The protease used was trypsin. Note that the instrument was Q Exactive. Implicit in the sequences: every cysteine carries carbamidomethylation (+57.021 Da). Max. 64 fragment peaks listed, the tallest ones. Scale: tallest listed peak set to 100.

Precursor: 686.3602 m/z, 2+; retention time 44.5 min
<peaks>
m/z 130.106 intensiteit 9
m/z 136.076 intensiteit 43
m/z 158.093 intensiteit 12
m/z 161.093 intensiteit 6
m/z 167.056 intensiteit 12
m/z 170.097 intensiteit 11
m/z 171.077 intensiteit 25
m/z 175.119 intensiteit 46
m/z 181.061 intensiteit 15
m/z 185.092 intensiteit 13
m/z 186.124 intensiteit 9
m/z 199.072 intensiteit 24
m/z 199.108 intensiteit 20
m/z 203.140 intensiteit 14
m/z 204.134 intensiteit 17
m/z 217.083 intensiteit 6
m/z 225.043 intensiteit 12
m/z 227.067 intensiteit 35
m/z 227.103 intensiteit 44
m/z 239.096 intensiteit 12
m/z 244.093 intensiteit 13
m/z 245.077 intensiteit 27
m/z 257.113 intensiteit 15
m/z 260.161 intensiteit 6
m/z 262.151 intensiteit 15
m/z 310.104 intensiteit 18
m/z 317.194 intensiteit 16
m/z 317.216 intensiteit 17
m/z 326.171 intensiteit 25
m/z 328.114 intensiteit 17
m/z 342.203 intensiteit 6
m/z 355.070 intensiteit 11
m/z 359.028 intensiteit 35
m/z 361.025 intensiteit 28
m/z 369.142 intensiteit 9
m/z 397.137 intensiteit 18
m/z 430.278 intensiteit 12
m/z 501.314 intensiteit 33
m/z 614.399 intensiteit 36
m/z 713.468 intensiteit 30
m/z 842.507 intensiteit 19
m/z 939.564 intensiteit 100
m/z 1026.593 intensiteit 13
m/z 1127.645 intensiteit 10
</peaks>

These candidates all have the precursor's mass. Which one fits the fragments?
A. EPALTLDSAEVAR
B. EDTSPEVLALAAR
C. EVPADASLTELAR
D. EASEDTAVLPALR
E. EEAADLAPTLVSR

Result: B, EDTSPEVLALAAR. Matched b and y ions: 2 for A, 11 for B, 2 for C, 1 for D and 2 for E.

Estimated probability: 99%
Fragment matches:
m/z 158.093: y1-NH3
m/z 175.119: y1
m/z 185.092: internal SP
m/z 199.108: internal PE-CO
m/z 217.083: a2
m/z 227.067: b2-H2O
m/z 227.103: internal PE
m/z 245.077: b2
m/z 317.194: y3
m/z 326.171: internal PEV
m/z 328.114: b3-H2O
m/z 342.203: internal EVL
m/z 430.278: y4
m/z 501.314: y5
m/z 614.399: y6
m/z 713.468: y7
m/z 842.507: y8
m/z 939.564: y9
m/z 1026.593: y10
m/z 1127.645: y11